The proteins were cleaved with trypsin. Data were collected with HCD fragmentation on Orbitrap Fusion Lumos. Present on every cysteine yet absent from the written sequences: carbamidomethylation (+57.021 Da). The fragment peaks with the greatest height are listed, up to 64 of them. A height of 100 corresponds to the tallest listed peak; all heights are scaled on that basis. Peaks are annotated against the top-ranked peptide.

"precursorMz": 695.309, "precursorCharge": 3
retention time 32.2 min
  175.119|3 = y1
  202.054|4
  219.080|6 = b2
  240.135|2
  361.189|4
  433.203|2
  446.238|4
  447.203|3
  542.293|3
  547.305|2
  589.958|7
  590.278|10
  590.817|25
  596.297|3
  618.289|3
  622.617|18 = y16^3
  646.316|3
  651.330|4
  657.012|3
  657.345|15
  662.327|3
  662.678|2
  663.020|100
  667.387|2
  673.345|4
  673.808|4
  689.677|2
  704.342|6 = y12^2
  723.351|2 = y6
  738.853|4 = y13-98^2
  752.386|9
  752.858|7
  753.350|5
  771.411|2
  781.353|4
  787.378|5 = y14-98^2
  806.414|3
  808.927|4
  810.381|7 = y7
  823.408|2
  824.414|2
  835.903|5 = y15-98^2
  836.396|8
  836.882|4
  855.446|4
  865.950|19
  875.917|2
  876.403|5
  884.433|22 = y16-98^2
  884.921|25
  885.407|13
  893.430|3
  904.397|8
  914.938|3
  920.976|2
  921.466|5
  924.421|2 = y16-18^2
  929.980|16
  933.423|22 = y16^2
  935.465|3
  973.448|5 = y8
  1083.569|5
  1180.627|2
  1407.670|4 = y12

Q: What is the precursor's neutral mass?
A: Mass (neutral) 2082.905 Da, computed as (m/z − 1.00728) × 3.

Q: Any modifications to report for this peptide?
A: Yes. To report: oxidation on M2 and phosphorylation on S6.

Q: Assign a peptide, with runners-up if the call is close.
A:
- AM[Oxidation]PPPS[Phospho]PSLHYSTLSCSR: 0.99